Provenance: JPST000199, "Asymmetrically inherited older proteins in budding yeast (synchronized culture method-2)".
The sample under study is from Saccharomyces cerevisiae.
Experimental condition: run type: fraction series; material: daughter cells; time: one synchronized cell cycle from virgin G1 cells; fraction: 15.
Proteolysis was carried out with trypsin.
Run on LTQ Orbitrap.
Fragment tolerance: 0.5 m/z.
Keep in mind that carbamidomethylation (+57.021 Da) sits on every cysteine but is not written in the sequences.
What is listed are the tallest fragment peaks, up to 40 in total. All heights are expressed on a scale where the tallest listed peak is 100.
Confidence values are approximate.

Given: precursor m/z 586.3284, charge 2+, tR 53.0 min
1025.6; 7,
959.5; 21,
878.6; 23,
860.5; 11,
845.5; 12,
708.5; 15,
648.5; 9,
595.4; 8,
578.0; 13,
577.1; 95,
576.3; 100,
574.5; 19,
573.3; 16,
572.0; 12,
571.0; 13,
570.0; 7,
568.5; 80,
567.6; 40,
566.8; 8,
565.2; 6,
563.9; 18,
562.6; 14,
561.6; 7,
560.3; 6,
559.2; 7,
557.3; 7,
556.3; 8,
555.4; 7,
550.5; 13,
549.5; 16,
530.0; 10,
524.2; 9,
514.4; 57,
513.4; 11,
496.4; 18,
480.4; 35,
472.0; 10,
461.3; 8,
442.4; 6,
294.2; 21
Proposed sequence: LVNHLATEFK
Certainty: firm, 99%
Also possible: -
Modified residues: none; Calculated monoisotopic mass: 1170.6397 Da; Error: +2.2 ppm; Explained intensity: 25%; Protein match: Heat shock protein SSA3 (SSA3, P09435); Protein positions: 235-244; Order not fixed by the main ion series: T7-E8
Assignments:
480.4 y8²⁺
878.6 b8
294.2 y2
959.5 y8
708.5 y6
845.5 y7
513.4 b9²⁺
860.5 b8-H2O
530.0 y9²⁺
648.5 b6
524.2 y4
595.4 y5
1025.6 b9
559.2 b5-H2O